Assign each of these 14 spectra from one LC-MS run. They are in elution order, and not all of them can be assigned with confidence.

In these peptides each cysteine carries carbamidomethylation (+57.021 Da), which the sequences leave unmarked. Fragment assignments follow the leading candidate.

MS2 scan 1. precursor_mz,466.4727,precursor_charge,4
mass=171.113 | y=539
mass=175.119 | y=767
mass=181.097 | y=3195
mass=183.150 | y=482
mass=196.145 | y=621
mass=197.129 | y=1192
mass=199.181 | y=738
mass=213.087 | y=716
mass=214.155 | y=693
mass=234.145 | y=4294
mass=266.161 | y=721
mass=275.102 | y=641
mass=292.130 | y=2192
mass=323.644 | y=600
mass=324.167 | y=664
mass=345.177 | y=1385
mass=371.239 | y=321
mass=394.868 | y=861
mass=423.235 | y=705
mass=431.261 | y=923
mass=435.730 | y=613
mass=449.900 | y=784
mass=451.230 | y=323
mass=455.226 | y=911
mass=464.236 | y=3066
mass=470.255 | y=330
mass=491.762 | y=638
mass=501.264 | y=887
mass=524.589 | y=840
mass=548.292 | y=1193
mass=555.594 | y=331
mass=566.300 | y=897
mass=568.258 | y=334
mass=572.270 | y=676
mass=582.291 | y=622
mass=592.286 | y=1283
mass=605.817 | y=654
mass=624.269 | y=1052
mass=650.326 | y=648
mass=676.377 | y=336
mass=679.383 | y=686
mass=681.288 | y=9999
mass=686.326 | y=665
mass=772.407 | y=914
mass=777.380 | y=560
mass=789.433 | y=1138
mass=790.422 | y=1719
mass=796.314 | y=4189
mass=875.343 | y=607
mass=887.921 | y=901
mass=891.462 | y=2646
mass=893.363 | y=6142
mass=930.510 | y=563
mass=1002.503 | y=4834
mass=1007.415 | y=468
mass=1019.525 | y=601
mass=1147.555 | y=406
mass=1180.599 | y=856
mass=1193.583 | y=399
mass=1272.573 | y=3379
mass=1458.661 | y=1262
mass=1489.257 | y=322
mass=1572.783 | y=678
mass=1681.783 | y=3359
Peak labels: {"y2": 234.145, "y4": 464.236, "y5": 624.269, "y6": 681.288, "y7": 796.314, "y8": 893.363, "y9": 1007.415, "y10²⁺": 568.258, "y11": 1272.573, "y12²⁺": 686.326, "y13": 1458.661, "y14³⁺": 524.589, "b2": 292.130, "b10³⁺": 394.868, "y3-H2O": 345.177, "y14-H2O²⁺": 777.380, "y15-H2O": 1681.783, "b2-NH3": 275.102, "int. PN(+0.98)": 213.087, "int. HK": 266.161, "int. SVH": 324.167, "int. KNPN(+0.98)": 455.226}
Leading candidate: YQLSVHKNPN(+0.98)GCTESK (prob. 0.99)
Calculated monoisotopic mass: 1861.8629 Da
Precursor error: -0.6 ppm
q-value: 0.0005

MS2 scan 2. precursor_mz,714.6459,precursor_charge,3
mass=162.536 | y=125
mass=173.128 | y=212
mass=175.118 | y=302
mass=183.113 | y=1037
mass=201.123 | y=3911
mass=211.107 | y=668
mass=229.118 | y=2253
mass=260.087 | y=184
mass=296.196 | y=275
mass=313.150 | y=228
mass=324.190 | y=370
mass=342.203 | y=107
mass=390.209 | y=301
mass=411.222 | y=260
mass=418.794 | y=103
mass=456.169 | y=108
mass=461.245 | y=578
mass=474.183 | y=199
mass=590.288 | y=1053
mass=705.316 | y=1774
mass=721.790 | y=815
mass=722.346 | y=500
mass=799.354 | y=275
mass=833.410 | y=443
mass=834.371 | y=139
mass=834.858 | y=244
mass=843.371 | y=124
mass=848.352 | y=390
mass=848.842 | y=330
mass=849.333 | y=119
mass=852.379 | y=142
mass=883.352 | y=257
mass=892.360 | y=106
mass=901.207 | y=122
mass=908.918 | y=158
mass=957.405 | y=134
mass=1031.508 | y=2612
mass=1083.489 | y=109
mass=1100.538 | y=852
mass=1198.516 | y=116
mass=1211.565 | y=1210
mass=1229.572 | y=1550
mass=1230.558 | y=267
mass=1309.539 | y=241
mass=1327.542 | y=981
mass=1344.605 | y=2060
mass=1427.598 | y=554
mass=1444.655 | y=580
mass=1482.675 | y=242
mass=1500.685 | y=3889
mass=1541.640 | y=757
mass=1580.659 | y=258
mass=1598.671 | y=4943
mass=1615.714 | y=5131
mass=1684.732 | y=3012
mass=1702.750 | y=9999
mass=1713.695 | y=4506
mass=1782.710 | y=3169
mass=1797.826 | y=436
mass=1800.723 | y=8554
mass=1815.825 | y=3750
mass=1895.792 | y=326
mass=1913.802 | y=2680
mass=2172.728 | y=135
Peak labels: {"y1": 175.118, "y3": 390.209, "y4": 461.245, "y5": 590.288, "y6": 705.316, "y7": 833.410, "y9": 1031.508, "y10": 1198.516, "y11": 1327.542, "y12²⁺": 721.790, "y13": 1541.640, "y14": 1598.671, "y15": 1713.695, "y16": 1800.723, "y17": 1913.802, "y17²⁺": 957.405, "b2": 229.118, "b3": 342.203, "y10-H3PO4": 1100.538, "y11-H3PO4": 1229.572, "y12-H3PO4": 1344.605, "y13-H3PO4²⁺": 722.346, "y14-H3PO4": 1500.685, "y14-H2O": 1580.659, "y15-H3PO4": 1615.714, "y15-H2O²⁺": 848.352, "y15-NH3²⁺": 848.842, "y16-H3PO4": 1702.750, "y16-H2O": 1782.710, "y16-NH3²⁺": 892.360, "y17-H3PO4": 1815.825, "y17-H2O": 1895.792, "b2-H2O": 211.107, "b3-H2O": 324.190, "b4-H2O": 411.222, "a2": 201.123, "int. SN(+0.98)G": 260.087}
Leading candidate: EVISN(+0.98)GVDES(+79.97)PTKDEASQR (prob. 0.90)
Calculated monoisotopic mass: 2140.9162 Da
Precursor error: -0.1 ppm

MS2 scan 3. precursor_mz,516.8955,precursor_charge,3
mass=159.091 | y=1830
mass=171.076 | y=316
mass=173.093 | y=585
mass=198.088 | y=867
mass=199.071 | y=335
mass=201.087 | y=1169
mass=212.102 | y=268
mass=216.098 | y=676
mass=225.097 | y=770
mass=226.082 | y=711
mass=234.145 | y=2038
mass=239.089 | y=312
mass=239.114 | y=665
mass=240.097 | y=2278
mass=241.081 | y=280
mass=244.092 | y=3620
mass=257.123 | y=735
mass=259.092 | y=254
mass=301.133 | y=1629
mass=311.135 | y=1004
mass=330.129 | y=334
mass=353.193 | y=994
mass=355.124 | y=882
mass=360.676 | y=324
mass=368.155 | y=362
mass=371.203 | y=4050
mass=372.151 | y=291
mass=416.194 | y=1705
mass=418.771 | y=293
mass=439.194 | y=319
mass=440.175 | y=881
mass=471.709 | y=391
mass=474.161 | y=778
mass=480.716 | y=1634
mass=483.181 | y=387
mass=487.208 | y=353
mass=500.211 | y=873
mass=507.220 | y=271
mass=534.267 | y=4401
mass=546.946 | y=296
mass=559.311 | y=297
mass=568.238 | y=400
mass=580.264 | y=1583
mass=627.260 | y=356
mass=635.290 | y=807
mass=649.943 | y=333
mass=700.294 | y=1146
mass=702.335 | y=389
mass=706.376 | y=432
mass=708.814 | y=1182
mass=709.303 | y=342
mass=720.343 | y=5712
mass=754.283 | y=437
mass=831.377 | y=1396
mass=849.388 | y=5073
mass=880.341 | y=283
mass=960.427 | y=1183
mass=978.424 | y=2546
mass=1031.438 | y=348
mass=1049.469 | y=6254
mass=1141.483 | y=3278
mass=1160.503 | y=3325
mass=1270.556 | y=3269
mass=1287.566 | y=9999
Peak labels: {"y2": 234.145, "y3": 371.203, "y4": 534.267, "y5": 720.343, "y5²⁺": 360.676, "y6": 849.388, "y7": 978.424, "y8": 1049.469, "b2": 244.092, "b3": 372.151, "b4": 500.211, "b6": 700.294, "y3-H2O": 353.193, "y5-H2O": 702.335, "y6-H2O": 831.377, "y6-H2O²⁺": 416.194, "y7-H2O": 960.427, "y7-H2O²⁺": 480.716, "y9-NH3": 1160.503, "y9-H2O²⁺": 580.264, "y10-H2O": 1287.566, "y11-NH3²⁺": 708.814, "b2-H2O": 226.082, "b3-NH3": 355.124, "b4-NH3": 483.181, "a2": 216.098, "int. AE-CO": 173.093, "int. AE": 201.087, "int. HS": 225.097, "int. EE-H2O": 241.081, "int. QQ": 257.123, "int. EE": 259.092, "int. AEE": 330.129, "int. WYH": 487.208, "imm. W": 159.091}
Leading candidate: N(+0.98)QQQAEEWYHSK (prob. 0.90); alternatively NQ(+0.98)QQAEEWYHSK (prob. 0.10)
Positional isomers that this scan does not fully resolve.
Calculated monoisotopic mass: 1547.6641 Da
Precursor error: +0.4 ppm
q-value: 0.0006

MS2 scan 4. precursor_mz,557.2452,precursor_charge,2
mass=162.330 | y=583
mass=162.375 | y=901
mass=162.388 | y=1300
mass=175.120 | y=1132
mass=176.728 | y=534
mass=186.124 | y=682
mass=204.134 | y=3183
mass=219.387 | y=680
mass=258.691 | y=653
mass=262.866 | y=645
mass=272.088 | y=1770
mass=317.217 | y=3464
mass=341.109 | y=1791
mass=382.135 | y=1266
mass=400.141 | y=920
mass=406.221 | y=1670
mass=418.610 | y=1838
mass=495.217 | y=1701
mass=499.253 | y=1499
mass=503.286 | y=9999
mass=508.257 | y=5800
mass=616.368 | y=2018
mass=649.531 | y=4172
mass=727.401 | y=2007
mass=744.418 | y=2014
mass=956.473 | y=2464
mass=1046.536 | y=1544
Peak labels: {"y2": 204.134, "y3": 317.217, "y5": 503.286, "y6": 616.368, "y7": 744.418, "y2-H2O": 186.124, "y7-NH3": 727.401, "b3-H3PO4": 272.088, "b4-H3PO4": 400.141, "prec-H3PO4²⁺": 508.257}
Leading candidate: SS(+79.97)DQLGELGK (prob. 0.50); alternatively S(+79.97)SDQLGELGK (prob. 0.45)
Positional isomers that this scan does not fully resolve.

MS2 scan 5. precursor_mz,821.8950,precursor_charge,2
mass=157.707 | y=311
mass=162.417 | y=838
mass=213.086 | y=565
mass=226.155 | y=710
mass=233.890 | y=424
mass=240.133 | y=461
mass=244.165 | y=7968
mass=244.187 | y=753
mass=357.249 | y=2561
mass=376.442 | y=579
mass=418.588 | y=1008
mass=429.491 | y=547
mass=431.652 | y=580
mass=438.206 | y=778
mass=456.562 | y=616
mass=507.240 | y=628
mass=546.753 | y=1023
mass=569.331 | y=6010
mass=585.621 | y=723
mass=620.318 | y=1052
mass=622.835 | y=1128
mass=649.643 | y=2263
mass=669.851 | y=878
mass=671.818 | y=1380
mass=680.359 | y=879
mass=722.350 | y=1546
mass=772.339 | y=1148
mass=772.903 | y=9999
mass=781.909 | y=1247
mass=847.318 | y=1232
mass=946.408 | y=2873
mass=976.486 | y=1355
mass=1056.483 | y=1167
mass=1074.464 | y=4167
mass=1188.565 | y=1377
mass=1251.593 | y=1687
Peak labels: {"y2": 244.165, "y3": 357.249, "y5": 569.331, "y11²⁺": 671.818, "y12²⁺": 722.350, "b4": 438.206, "b7": 847.318, "b8": 946.408, "b9": 1074.464, "y2-H2O": 226.155, "y6-NH3": 680.359, "y11-H3PO4²⁺": 622.835, "b5-H3PO4": 507.240, "b6-H3PO4": 620.318, "b9-H3PO4": 976.486, "b11-H3PO4": 1188.565, "prec-H3PO4²⁺": 772.903, "int. PD": 213.086}
Leading candidate: AQTHS(+79.97)LEVQPDLPK (prob. 0.99)
Calculated monoisotopic mass: 1641.7764 Da
Precursor error: -0.6 ppm
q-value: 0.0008
Peptide ends: one end was not made by the enzyme

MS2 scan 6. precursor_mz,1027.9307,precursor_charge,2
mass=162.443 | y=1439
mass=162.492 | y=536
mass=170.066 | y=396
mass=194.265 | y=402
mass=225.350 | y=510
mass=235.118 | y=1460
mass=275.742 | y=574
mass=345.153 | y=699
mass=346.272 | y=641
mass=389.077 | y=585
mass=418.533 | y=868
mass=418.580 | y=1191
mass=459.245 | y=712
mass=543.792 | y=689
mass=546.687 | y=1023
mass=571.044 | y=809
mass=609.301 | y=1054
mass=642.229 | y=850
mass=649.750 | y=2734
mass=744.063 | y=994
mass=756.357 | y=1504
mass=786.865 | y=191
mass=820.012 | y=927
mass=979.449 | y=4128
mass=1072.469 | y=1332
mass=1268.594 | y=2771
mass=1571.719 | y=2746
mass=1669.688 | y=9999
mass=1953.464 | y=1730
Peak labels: {"y6": 609.301, "y7": 756.357, "y10": 1072.469, "y12": 1268.594, "y15": 1669.688, "y15-H3PO4": 1571.719, "int. PH": 235.118}
Leading candidate: GGDGVPHS(+79.97)PVSNDFGYGGQK (prob. 0.90)
Calculated monoisotopic mass: 2053.8531 Da
Precursor error: -3.0 ppm
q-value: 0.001
Peptide ends: one end was not made by the enzyme

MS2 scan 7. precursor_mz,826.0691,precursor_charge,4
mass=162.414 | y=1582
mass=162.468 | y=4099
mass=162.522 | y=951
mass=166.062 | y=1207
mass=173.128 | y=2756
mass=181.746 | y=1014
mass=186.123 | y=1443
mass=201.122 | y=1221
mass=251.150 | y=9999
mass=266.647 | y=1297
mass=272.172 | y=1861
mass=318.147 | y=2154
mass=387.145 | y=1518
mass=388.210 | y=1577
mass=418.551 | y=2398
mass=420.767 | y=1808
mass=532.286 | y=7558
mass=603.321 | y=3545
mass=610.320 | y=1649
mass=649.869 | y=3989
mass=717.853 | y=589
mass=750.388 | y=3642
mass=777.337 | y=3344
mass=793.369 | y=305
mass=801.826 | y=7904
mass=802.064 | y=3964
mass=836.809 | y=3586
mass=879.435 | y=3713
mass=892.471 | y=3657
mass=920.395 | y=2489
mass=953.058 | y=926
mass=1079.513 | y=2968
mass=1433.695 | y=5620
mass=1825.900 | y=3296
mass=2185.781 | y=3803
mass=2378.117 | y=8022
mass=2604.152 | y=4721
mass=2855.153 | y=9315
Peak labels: {"y2": 272.172, "y4": 532.286, "y4²⁺": 266.647, "y5": 603.321, "y6": 750.388, "y7": 879.435, "y9": 1079.513, "y12": 1433.695, "b2": 251.150, "b3": 388.210, "b6-H2O": 777.337}
Leading candidate: LHHYDERS(+79.97)DGES(+79.97)DS(+79.97)PEKEAEFAPYPR (prob. 0.60); alternatively LHHY(+79.97)DERSDGES(+79.97)DS(+79.97)PEKEAEFAPYPR (prob. 0.15); alternatively LHHY(+79.97)DERS(+79.97)DGESDS(+79.97)PEKEAEFAPYPR (prob. 0.15)
Positional isomers that this scan does not fully resolve.

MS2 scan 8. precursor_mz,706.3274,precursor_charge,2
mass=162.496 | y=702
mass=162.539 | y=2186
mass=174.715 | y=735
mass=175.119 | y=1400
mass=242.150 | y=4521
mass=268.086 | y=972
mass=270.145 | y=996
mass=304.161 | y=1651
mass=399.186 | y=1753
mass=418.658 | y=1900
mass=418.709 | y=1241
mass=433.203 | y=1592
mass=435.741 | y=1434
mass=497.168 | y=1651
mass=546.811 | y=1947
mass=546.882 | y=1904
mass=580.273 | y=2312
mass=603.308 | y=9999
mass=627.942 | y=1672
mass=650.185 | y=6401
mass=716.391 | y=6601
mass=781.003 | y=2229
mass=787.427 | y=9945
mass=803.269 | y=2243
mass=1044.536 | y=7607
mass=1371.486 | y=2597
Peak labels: {"y1": 175.119, "y2": 304.161, "y3": 433.203, "y5": 603.308, "y6": 716.391, "y7": 787.427, "y9": 1044.536, "b4": 497.168, "b3-H3PO4": 270.145, "b4-H3PO4": 399.186}
Leading candidate: S(+79.97)SIEQALAVEER (prob. 0.55); alternatively SS(+79.97)IEQALAVEER (prob. 0.45)
Positional isomers that this scan does not fully resolve.

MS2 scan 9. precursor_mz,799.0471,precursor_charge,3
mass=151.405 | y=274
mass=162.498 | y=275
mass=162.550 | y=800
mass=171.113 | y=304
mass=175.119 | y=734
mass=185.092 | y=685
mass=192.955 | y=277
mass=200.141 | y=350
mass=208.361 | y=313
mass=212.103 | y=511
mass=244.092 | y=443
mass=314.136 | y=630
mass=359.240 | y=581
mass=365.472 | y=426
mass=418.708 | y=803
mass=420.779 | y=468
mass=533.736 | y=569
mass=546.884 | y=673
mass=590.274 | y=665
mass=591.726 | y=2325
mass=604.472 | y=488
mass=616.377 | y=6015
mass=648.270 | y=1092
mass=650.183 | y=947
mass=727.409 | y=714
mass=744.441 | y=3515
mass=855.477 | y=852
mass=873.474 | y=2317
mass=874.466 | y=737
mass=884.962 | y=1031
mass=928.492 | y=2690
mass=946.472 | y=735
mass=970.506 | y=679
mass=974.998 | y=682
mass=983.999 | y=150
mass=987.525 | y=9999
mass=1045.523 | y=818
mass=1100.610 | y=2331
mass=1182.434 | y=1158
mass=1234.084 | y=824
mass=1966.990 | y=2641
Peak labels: {"y1": 175.119, "y3": 359.240, "y6": 616.377, "y7": 744.441, "y8": 873.474, "y9": 987.525, "y10": 1100.610, "b3": 314.136, "b10": 1182.434, "b10²⁺": 591.726, "b11²⁺": 648.270, "y7-NH3": 727.409, "y8-H2O": 855.477, "y9-NH3": 970.506, "y16-H3PO4²⁺": 884.962, "y17-H3PO4²⁺": 928.492, "a2": 185.092, "int. EN": 244.092}
Leading candidate: DPTQSS(+79.97)SRENLLNEQGSIALR (prob. 0.45); alternatively DPTQSSS(+79.97)RENLLNEQGSIALR (prob. 0.45); alternatively DPTQS(+79.97)SSRENLLNEQGSIALR (prob. 0.10)
Positional isomers that this scan does not fully resolve.

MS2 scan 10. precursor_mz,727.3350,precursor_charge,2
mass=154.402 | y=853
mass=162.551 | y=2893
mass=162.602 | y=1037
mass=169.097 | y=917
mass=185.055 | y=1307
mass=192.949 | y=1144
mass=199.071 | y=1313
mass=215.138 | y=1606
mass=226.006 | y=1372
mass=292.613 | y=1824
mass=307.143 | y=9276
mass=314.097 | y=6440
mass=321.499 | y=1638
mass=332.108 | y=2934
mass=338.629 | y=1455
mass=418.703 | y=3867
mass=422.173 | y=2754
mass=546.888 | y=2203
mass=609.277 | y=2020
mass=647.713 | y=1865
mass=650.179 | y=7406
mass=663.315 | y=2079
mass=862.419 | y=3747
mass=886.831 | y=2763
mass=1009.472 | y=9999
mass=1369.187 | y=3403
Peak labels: {"y2": 307.143, "y3": 422.173, "y5": 663.315, "y7": 862.419, "y8": 1009.472, "b3": 332.108, "b2-H2O": 185.055, "b3-H2O": 314.097}
Leading candidate: DSELFQALQN(+0.98)CK (prob. 0.99)
Calculated monoisotopic mass: 1452.6555 Da
Precursor error: -0.0 ppm
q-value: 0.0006

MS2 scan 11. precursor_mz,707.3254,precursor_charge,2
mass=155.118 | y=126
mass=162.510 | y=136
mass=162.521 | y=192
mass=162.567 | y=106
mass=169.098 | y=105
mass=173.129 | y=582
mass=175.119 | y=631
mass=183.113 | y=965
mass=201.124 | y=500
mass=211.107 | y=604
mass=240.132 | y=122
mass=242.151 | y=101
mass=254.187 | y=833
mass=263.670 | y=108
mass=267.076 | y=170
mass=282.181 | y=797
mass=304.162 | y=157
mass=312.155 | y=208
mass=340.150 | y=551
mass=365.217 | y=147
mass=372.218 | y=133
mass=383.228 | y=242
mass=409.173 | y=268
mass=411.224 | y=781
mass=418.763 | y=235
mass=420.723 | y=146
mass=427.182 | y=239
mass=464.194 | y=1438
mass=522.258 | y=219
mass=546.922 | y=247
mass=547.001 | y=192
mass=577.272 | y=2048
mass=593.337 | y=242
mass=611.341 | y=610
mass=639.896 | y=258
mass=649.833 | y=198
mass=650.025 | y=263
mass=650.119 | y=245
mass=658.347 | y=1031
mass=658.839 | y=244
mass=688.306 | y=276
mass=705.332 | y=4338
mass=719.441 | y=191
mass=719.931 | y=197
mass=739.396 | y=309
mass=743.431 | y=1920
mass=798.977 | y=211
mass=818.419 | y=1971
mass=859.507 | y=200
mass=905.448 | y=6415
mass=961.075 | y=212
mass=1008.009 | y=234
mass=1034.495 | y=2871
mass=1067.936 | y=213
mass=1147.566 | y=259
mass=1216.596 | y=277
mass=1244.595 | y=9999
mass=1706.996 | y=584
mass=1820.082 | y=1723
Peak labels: {"y1": 175.119, "y2": 304.162, "y3": 464.194, "y4": 577.272, "y5": 705.332, "y6": 818.419, "y7": 905.448, "y8": 1034.495, "y9": 1147.566, "b2": 267.076, "y5-NH3": 688.306, "y10-H3PO4": 1216.596, "b2-H3PO4": 169.098, "b3-H3PO4": 282.181, "b4-H3PO4": 411.224, "b6-H3PO4": 611.341, "b7-H3PO4": 739.396, "prec-H3PO4²⁺": 658.347, "int. SL-CO": 173.129, "int. SL-H2O": 183.113, "int. SL": 201.124, "int. LQ": 242.151}
Leading candidate: VS(+79.97)LESLQLCER (prob. 0.99)
Calculated monoisotopic mass: 1412.6371 Da
Precursor error: -0.6 ppm
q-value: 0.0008
Peptide ends: one end was not made by the enzyme

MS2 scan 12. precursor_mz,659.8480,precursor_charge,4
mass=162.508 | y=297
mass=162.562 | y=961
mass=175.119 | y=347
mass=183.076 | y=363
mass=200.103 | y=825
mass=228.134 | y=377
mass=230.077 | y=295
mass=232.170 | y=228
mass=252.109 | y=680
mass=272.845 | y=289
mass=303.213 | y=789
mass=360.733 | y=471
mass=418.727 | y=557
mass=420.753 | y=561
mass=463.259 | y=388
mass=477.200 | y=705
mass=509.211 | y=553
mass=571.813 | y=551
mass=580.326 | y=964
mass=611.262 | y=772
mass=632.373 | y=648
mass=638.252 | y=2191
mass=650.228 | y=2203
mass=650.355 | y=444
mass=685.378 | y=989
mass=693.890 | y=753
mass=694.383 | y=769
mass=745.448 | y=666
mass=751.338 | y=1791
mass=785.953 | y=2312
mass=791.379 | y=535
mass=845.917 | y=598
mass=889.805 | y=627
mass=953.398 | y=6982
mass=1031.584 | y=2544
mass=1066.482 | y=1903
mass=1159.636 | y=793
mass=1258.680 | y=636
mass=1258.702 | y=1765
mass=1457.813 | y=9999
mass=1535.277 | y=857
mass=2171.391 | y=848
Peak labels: {"y1": 175.119, "y2": 303.213, "y5": 632.373, "y9": 1031.584, "y10": 1159.636, "y10²⁺": 580.326, "y11": 1258.702, "y12²⁺": 693.890, "y13": 1457.813, "y14²⁺": 785.953, "b2": 252.109, "b4": 509.211, "b5": 638.252, "b6": 751.338, "b8": 953.398, "b8²⁺": 477.200, "b9": 1066.482, "y10-NH3²⁺": 571.813, "y12-NH3²⁺": 685.378, "int. AQ": 200.103, "int. QV": 228.134}
Leading candidate: NHQEEISDLLAQVQASQITVEKR (prob. 0.99)
Calculated monoisotopic mass: 2635.3566 Da
Precursor error: +2.4 ppm
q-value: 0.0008
Peptide ends: one end was not made by the enzyme

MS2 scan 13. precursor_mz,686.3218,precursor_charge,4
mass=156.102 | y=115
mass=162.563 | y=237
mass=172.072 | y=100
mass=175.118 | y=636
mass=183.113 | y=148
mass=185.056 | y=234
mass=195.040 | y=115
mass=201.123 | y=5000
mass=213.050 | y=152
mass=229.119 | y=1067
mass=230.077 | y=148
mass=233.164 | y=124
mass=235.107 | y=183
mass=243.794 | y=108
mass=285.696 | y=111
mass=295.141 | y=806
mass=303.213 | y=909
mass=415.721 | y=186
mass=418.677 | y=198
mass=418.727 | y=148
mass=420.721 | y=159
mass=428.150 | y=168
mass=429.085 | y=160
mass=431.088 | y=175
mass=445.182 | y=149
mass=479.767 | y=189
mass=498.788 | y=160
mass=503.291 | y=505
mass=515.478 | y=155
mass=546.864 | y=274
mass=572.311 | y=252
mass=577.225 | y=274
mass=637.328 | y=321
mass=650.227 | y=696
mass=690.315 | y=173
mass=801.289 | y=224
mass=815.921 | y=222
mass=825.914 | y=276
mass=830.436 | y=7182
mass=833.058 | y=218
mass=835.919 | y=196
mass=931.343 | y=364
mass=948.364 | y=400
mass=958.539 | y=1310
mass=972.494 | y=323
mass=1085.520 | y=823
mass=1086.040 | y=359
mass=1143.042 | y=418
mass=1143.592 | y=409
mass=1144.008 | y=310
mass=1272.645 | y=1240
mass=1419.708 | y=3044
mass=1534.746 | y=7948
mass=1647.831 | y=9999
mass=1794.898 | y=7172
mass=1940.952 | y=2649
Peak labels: {"y1": 175.118, "y2": 303.213, "y4": 503.291, "y7": 830.436, "y7²⁺": 415.721, "y8": 958.539, "y8²⁺": 479.767, "y10": 1143.592, "y10²⁺": 572.311, "y11": 1272.645, "y12": 1419.708, "y13": 1534.746, "y14": 1647.831, "y15": 1794.898, "y19²⁺": 1085.520, "y20²⁺": 1143.042, "b2": 229.119, "b8": 801.289, "b9": 948.364, "b9-NH3": 931.343, "a2": 201.123, "int. GN": 172.072, "int. DN": 230.077, "int. FF": 295.141}
Leading candidate: DIDNN(+0.98)GGNFFLDFENAKPTEAEKR (prob. 0.95)
Calculated monoisotopic mass: 2741.2569 Da
Precursor error: +0.4 ppm
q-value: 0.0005

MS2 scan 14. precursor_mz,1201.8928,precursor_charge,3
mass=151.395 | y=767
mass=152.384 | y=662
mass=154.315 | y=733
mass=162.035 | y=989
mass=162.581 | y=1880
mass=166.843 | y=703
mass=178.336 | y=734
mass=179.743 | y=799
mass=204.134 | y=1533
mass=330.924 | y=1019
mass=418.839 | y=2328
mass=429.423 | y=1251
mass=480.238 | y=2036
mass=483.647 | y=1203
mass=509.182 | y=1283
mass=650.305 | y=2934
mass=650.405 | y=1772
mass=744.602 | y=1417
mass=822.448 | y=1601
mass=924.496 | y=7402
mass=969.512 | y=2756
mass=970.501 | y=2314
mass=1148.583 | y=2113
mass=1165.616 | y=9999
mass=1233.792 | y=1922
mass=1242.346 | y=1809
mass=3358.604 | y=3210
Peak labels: {"y2": 204.134, "y4": 480.238, "y7": 822.448, "y8": 969.512, "b10": 924.496, "b13": 1165.616, "b13-NH3": 1148.583, "b33-H3PO4": 3358.604}
Leading candidate: KAPFPGPTGAPGSPGTTQCGPFS(+79.97)CPVFTQLFEGK as its M+1 isotope (prob. 0.20); alternatively KAPFPGPTGAPGS(+79.97)PGTTQCGPFSCPVFTQLFEGK as its M+1 isotope (prob. 0.20); alternatively KAPFPGPTGAPGSPGTT(+79.97)QCGPFSCPVFTQLFEGK as its M+1 isotope (prob. 0.10); alternatively KAPFPGPTGAPGSPGT(+79.97)TQCGPFSCPVFTQLFEGK as its M+1 isotope (prob. 0.10)
Positional isomers that this scan does not fully resolve.

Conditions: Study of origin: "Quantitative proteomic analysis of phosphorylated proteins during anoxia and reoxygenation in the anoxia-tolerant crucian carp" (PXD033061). The sample was obtained from Carassius carassius. Conditions of this sample: material: brain; extract: phosphopeptides (TiO2 enrichment). Enzyme used for proteolysis: trypsin. Instrument of acquisition: Q Exactive.